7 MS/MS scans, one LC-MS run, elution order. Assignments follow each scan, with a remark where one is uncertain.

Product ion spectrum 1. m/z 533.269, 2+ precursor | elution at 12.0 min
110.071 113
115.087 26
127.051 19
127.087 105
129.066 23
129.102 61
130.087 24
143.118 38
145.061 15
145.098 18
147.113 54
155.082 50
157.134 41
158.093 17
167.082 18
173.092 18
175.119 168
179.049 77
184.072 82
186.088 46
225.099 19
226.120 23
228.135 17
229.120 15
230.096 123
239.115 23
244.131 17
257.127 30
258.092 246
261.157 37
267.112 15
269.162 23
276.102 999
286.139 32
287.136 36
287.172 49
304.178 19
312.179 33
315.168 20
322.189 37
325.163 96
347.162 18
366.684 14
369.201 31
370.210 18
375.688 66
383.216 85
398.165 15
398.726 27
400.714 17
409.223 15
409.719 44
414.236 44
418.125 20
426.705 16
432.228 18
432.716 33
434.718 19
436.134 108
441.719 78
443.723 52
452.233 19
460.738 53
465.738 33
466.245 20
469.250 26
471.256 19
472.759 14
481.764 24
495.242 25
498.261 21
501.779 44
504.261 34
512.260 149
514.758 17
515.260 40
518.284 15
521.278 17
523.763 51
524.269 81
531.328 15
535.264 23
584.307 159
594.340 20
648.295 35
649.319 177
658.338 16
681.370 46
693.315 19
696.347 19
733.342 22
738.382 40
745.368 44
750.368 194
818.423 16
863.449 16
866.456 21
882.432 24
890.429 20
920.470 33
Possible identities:
#1 GSGLTHEAHR isolated at M+1 [0.99]
PTMs: none
Molecular formula: C43H69N17O15
Theoretical neutral mass: 1063.5159 Da
Backbone bonds with an ion: 9 of 9
Taxon: Homo sapiens
Peak identities: y6 (750.368), y5 (649.319), y1 (175.119), y4 (512.260), Imm-H (110.071), y5(2+) (325.163), y3 (383.216), b3-18 (184.072), precursor-18(2+) 13C (524.269), y6(2+) (375.688), y8(2+) (460.738), precursor-18(2+) (523.763), a4 (287.172), y9(2+) (504.261), y2 (312.179), y8 (920.470), b6-18 (535.264), y6-17 (733.342), b4 (315.168), b2-18 (127.051), y7(2+) (432.228), y1-17 (158.093), y7 (863.449), b2 (145.061), int. GLTH (409.223), y6-18(2+) (366.684)

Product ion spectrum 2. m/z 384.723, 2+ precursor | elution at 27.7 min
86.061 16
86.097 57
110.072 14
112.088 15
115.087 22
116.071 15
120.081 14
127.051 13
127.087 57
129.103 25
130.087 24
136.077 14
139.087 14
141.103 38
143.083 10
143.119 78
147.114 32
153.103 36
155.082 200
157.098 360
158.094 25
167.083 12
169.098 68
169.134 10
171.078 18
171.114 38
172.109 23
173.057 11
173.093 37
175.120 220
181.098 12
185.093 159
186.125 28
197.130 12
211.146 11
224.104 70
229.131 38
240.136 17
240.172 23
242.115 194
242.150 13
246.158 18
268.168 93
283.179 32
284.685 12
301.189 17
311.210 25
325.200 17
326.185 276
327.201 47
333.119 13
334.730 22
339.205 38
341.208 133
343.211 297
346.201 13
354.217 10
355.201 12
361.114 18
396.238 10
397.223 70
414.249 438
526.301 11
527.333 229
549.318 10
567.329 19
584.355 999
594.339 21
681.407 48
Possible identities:
#1 SPGLAPAR [0.99]
PTMs: none
Molecular formula: C33H57N11O10
Theoretical neutral mass: 767.4290 Da
Backbone bonds with an ion: 7 of 7
Taxon: Homo sapiens
Peak identities: y6 (584.355), y4 (414.249), a2 (157.098), y3 (343.211), y3-17 (326.185), y5 (527.333), y1 (175.120), int. PG (155.082), b3 (242.115), b2 (185.093), y7(2+) (341.208), int. PGL (268.168), int. GL-28 (143.119), y4-17 (397.223), b3-18 (224.104), int. AP (169.098), int. PG-28 (127.087), Imm-L/I (86.097), y7 (681.407), int. PGLA (339.205), y2-17 (229.131), int. GL (171.114), int. AP-28 (141.103), y1-17 (158.094), y6-17 (567.329), y2 (246.158), int. APA (240.136), y3-18 (325.200), Imm-R-17 (112.088), int. GLA (242.150), b2-18 (167.083), b4 (355.201), y4-18 (396.238)

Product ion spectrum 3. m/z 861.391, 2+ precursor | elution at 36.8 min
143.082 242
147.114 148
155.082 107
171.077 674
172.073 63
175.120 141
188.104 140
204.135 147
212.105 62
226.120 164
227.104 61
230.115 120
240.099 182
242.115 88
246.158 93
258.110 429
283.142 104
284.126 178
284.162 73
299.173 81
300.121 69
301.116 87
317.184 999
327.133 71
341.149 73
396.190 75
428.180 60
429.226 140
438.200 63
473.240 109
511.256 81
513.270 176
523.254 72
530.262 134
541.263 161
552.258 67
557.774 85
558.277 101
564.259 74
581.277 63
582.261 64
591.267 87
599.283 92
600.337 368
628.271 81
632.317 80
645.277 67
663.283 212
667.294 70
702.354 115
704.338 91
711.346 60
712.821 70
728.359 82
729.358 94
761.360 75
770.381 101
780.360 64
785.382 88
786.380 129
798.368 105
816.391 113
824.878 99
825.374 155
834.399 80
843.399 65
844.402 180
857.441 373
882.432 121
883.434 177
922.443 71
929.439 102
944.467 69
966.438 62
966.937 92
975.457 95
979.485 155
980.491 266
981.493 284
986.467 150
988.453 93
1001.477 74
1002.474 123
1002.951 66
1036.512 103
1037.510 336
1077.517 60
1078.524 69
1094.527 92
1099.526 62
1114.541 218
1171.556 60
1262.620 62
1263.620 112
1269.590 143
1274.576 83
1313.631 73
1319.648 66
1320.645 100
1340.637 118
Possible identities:
#1 NGETGPQ(deam)GPPGPTGPGGDK isolated at M+1 [0.45]
#2 N(deam)GETGPQ(deam)GPPGPTGPGGDK [0.15]
#3 something unlisted [0.40]
The extra dalton could be deamidation or an isotope peak.
Peak identities for the leading candidate: y12 13C (1037.510), y11 13C2 (981.493), y11 13C (980.491), y10 13C (883.434), y11 (979.485), y1 (147.114), y6 (530.262), y9 13C (786.380), y10 (882.432), y14 13C (1263.620), y5 (473.240), y12 (1036.512), y15 13C (1320.645), y8 13C (729.358), y9 (785.382), b3 (301.116), y8 (728.359), y15 (1319.648), b2 (172.073), y14 (1262.620), y8-17 (711.346)

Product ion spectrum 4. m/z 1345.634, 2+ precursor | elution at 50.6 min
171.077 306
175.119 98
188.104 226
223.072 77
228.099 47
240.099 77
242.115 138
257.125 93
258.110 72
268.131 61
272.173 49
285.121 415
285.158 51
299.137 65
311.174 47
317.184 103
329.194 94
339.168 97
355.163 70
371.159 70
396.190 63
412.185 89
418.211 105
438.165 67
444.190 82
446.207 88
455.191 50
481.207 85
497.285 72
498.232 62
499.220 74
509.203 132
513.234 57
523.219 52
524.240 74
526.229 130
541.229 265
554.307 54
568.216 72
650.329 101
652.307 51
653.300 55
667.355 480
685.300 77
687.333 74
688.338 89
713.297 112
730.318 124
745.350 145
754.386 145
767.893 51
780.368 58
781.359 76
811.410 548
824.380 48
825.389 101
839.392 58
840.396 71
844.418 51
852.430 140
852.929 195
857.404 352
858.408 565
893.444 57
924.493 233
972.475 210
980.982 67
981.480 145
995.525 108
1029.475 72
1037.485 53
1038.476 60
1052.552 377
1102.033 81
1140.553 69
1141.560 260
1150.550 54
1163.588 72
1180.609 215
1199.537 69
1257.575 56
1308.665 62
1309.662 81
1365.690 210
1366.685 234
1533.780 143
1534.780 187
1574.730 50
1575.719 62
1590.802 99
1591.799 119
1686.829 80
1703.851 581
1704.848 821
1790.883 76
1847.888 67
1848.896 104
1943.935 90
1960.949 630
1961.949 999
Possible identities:
#1 GFP(ox)GNP(ox)GAP(ox)GSP(ox)GPAGQQGAIGSP(ox)GPAGPR [0.65]
#2 something unlisted [0.35]
Peak identities: y22 13C (1961.949), y19 13C (1704.848), y22 (1960.949), y19 (1703.851), y9 (811.410), y7 (667.355), int. P(ox)GN (285.121), y12 (1052.552), y15 13C (1366.685), y10 (924.493), y13 (1180.609), y22-17(2+) (972.475), y15 (1365.690), y19(2+) 13C (852.929), y17 13C (1534.780), y22(2+) 13C (981.480), y8 (754.386), y17 (1533.780), y19(2+) (852.430), int. P(ox)GA (242.115), int. P(ox)GNP(ox)GA (526.229), b8 (730.318), y18 13C (1591.799), b8-17 (713.297), y11 (995.525), y7-17 (650.329), y18 (1590.802), y1 (175.119), int. P(ox)GPA (339.168), y3 (329.194), int. AGQ (257.125), y22-17 (1943.935), int. P(ox)GAP(ox)G (412.185), y14 13C (1309.662), y19-17 (1686.829), int. P(ox)GS-18 (240.099), y20 (1790.883), int. P(ox)GAP(ox)GS (499.220), int. P(ox)GS (258.110), y5 (497.285), y13-17 (1163.588), int. P(ox)GSP(ox) (371.159), int. P(ox)GAP(ox) (355.163), y22(2+) (980.982), int. GAP(ox)G (299.137), int. P(ox)GPAG (396.190), y14 (1308.665), int. P(ox)GP (268.131), y6 (554.307), int. P(ox)GNP(ox)G (455.191), y2 (272.173)

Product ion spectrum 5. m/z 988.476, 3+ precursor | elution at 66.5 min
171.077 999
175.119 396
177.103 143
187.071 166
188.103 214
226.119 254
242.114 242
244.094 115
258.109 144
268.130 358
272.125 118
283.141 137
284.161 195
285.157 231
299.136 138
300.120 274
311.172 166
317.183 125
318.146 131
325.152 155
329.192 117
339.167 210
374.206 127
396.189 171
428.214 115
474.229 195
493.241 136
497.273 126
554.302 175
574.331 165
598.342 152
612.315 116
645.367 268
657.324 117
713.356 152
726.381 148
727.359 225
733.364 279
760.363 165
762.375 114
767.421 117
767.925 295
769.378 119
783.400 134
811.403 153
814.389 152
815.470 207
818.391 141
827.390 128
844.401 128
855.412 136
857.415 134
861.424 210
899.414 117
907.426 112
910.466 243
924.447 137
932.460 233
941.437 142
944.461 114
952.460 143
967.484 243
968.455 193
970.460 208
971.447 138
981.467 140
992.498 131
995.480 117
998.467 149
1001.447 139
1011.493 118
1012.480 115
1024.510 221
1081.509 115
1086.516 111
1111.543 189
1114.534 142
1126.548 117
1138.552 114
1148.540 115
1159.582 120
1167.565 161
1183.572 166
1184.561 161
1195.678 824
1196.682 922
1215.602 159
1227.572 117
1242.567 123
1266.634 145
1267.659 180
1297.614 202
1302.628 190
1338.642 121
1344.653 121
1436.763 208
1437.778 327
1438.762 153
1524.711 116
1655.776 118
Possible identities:
#1 NGEKGETGAPGLKGENGLPGEN(deam)GAPGPM(ox)GPR isolated at M+1 [0.30]
#2 something unlisted [0.70]
Peak identities: y1 (175.119), b20(2+) (932.460), y7 (727.359), y10 (970.460), b12 (1111.543), y16-18(2+) (760.363), b15(2+) (713.356), b11 (998.467), b10 (941.437), b6-18(2+) (299.136), y9 (855.412), y21(2+) (1011.493), y3 (329.192), y9(2+) (428.214), y23-18(2+) (1086.516)

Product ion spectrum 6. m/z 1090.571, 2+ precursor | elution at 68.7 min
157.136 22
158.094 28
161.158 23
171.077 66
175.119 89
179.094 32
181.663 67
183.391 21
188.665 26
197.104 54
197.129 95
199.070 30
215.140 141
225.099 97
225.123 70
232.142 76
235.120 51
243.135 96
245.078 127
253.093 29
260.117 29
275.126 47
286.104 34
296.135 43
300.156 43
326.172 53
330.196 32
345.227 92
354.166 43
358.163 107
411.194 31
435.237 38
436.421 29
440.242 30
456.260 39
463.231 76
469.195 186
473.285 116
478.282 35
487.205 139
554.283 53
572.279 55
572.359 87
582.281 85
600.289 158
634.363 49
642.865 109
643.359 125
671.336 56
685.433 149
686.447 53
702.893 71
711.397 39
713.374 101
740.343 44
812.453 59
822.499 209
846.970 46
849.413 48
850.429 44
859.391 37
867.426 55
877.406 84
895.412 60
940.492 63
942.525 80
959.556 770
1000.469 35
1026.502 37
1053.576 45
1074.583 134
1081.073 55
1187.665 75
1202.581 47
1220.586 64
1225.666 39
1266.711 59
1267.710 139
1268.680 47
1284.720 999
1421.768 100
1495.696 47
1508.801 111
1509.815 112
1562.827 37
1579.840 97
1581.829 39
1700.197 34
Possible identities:
#1 ELEDLASHPLDHHLVQLGR isolated at M+1 [0.99]
PTMs: none
Molecular formula: C95H151N29O30
Theoretical neutral mass: 2178.1182 Da
Backbone bonds with an ion: 16 of 18
Taxon: Homo sapiens
Peak identities: y11 (1284.720), y8 (959.556), y7 (822.499), b4-18 (469.195), b5 (600.289), y6 (685.433), a2 (215.140), b4 (487.205), y11-17 (1267.710), y9 (1074.583), int. ED (245.078), y4 (473.285), y13 13C (1509.815), y13 (1508.801), y11(2+) (642.865), int. LED (358.163), int. PLDHHL (713.374), y12 (1421.768), int. SH (225.099), y14 (1579.840), b2 (243.135), y3 (345.227), y1 (175.119), y5 (572.359), b5-18 (582.281), b8-18 (877.406), y8-17 (942.525), int. HPLD (463.231), y2 (232.142), y10 (1187.665), b2-18 (225.123), b11 (1220.586), b8 (895.412), y11-18 (1266.711), b6 (671.336), a8 (867.426), precursor-18(2+) (1081.073), int. SH-28 (197.104), int. PLD (326.172), int. HP (235.120), int. HH (275.126), b11-18 (1202.581), y15(2+) (846.970), b7-18 (740.343), int. ASH (296.135), b3-18 (354.166), int. DLA (300.156), y4-17 (456.260), y12(2+) (711.397), int. SHPL (435.237), y14-17 (1562.827), int. HLVQ (478.282), int. DH (253.093), y1-17 (158.094)

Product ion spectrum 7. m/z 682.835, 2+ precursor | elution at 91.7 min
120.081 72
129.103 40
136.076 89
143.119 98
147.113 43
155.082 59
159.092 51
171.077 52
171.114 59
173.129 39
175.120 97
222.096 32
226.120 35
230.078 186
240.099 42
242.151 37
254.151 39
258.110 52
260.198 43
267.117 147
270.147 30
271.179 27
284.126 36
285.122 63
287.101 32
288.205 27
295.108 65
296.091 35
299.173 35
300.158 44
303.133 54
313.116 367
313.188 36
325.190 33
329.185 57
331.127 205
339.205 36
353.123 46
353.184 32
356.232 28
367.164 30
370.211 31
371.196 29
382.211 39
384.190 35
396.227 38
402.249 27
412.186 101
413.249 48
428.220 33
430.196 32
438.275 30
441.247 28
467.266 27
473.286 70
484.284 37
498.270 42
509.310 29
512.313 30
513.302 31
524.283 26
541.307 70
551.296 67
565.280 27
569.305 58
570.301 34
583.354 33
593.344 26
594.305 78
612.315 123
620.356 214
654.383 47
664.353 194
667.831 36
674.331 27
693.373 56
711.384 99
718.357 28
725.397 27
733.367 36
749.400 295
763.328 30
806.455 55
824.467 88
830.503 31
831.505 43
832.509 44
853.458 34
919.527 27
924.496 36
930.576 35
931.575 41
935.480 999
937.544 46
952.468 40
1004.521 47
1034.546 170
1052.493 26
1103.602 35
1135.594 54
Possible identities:
#1 N(deam)NTVWEFANIR [0.65]
#2 NN(deam)TVWEFANIR [0.35]
The doubt is over which residue is modified.
Taxon: Homo sapiens
Peak identities for the leading candidate: y7 (935.480), b3-18 (313.116), y6 (749.400), y5 (620.356), b3 (331.127), b2 (230.078), y8 (1034.546), b4-18 (412.186), y1 (175.120), Imm-F (120.081), y4 (473.286), y9 (1135.594), a3 (303.133), Imm-W (159.092), int. ANI (299.173), b4 (430.196), y2-17 (271.179), y3 (402.249), precursor-17(2+) (674.331), y2 (288.205)

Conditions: Sample from Homo sapiens. Sample details: material: decellularized lung tissue. Protein cleavage by trypsin. Tandem mass spectra were obtained on Orbitrap Fusion Lumos by means of HCD fragmentation.